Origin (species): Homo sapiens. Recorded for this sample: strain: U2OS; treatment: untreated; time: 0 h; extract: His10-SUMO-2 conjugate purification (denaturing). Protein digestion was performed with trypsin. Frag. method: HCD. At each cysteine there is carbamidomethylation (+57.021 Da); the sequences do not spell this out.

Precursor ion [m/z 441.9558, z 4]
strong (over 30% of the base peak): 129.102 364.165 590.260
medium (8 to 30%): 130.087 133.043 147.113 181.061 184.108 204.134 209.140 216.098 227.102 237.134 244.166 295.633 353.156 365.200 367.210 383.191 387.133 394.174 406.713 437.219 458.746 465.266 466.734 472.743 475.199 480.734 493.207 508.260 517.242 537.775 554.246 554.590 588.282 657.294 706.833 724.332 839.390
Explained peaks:
- y1, 147.11
- y2, 204.13
- y3, 364.17
- y4, 493.21
- y5, 590.26
- y5++, 295.63
- y12++, 657.29
- y13++, 706.83
- y14+++, 517.24
- y15++, 839.39
- b2, 216.10
- b3, 353.16
- b9++, 472.74
- b10++, 508.26
- b11++, 588.28
- y1-H2O, 129.10
- y1-NH3, 130.09
- y4-H2O, 475.20
- HV-CO internal, 209.14
- PE internal, 227.10
- HV internal, 237.13
- CPE internal, 387.13
- C(cam) immonium, 133.04
Call: SQHVGARAHACPECGK (prob. 99%)
Calculated monoisotopic mass: 1763.7944 Da; Error: -0.2 ppm; Share of listed intensity explained: 71%; Protein's organism: Homo sapiens; Neutral mass: 1763.794 Da; Order taken from the database: G5-H9